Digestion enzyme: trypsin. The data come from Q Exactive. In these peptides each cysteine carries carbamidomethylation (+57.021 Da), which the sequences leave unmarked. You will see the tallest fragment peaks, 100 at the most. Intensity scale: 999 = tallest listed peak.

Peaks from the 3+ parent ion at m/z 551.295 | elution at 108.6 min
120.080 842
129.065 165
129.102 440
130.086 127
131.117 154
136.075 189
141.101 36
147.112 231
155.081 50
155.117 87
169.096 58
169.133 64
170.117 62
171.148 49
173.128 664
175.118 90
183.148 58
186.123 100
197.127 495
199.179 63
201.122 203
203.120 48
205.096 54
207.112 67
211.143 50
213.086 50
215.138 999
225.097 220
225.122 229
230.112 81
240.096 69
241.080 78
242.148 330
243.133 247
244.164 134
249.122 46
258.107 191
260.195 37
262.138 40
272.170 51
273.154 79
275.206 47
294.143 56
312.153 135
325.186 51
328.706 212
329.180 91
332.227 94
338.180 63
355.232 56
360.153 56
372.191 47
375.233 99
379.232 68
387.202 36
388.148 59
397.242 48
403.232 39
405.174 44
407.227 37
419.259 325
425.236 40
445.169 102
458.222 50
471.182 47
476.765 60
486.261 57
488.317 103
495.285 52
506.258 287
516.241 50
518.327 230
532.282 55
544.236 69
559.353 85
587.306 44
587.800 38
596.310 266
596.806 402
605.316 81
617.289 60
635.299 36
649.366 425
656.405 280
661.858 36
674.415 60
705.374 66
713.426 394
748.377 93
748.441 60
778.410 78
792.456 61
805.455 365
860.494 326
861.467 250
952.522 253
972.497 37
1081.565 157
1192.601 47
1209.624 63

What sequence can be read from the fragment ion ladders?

Precursor (3+) at m/z 551.295: neutral mass 1650.863 Da.

y series, read from the C-terminus, starting from water plus a proton (19.018):
y1 147.112: +128.094 = K
y2 275.206: +128.094 = K
y3 332.227: +57.021 = G
y4 419.259: +87.032 = S
y5 518.327: +99.068 = V
y6 649.366: +131.039 = M
y7 748.441: +99.075 = V
y8 805.455: +57.014 = G
y9 952.522: +147.067 = F
y10 1081.565: +129.043 = E
y11 1209.624: +128.059 = Q
Between the last y ion and the whole peptide (MH+): 442.25 = residues not identified by this step

Partial sequence: [442.25]QEFGVMVSGKK.

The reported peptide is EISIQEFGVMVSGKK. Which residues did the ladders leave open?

EISI weighs 442.243, for the gap of 442.25.
The peptide's calculated mass is 1650.865 Da.

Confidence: 99%
Annotation: immonium F (120.08), y1-H2O (129.10), y1-NH3 (130.09), y1 (147.11), internal IS-CO (173.13), internal GK (186.12), internal IS (201.12), internal FG (205.10), a2 (215.14), b2-H2O (225.12), internal QE-CO (230.11), internal QE-H2O (240.10), internal IQ (242.15), b2 (243.13), internal QE (258.11), internal SGK (273.15), y2 (275.21), b3-H2O (312.15), y6++ (325.19), internal SIQ (329.18), y3 (332.23), internal GVMV (387.20), y8++ (403.23), internal QEF (405.17), y4 (419.26), b4-H2O (425.24), internal SIQE (458.22), y9++ (476.77), y5 (518.33), y10-H2O++ (532.28), y11-H2O++ (596.31), y11-NH3++ (596.81), y11++ (605.32), y6 (649.37), y12++ (661.86), y13++ (705.37), y7 (748.44), y8 (805.46), y9 (952.52), y10 (1081.57), y11-NH3 (1192.60), y11 (1209.62)
Probable second peptide in the scan: ELFGPALSIR, charge 2, m/z 551.82; its peaks: y1 (175.12), y3 (375.23), y4 (488.32), y5 (559.35), y6 (656.41), y7 (713.43), y8 (860.49)